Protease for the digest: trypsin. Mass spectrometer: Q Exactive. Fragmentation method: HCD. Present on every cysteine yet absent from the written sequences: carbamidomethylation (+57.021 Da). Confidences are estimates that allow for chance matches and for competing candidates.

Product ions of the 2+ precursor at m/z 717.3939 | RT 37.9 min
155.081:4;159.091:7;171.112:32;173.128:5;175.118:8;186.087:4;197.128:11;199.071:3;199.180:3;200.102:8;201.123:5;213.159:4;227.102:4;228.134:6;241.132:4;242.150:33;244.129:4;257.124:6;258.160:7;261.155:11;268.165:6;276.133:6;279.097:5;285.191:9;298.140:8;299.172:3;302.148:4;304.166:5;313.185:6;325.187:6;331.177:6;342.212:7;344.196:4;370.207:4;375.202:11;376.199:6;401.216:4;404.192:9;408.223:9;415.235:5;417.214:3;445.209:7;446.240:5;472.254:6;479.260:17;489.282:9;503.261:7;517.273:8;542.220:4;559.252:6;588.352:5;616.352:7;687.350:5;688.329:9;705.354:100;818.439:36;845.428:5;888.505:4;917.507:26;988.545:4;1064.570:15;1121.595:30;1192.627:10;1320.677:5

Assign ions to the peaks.
| m/z | ion |
|---|---|
| 261.155 | y2+ |
| 408.223 | y3+ |
| 479.260 | y4+ |
| 705.354 | y6+ |
| 818.439 | y7+ |
| 917.507 | y8+ |
| 1064.570 | y9+ |
| 1121.595 | y10+ |
| 1192.627 | y11+ |
| 171.112 | b2+ |
| 242.150 | b3+ |
| 313.185 | b4+ |
| 370.207 | b5+ |
| 517.273 | b6+ |
| 244.129 | y2-NH3+ |
| 687.350 | y6-H2O+ |
| 688.329 | y6-NH3+ |
| 285.191 | a4+ |
| 342.212 | a5+ |
| 489.282 | a6+ |
| 200.102 | int. GAA |
| 213.159 | int. VI |
| 227.102 | int. PE |
| 257.124 | int. GAAG |
| 276.133 | int. AGF |
| 298.140 | int. PEA |
| 304.166 | int. GFV |
| 375.202 | int. AGFV |
| 445.209 | int. PEAF |
| 559.252 | int. PEAFN |

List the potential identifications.
LGAAGFVIPEAFNK (confidence 99%)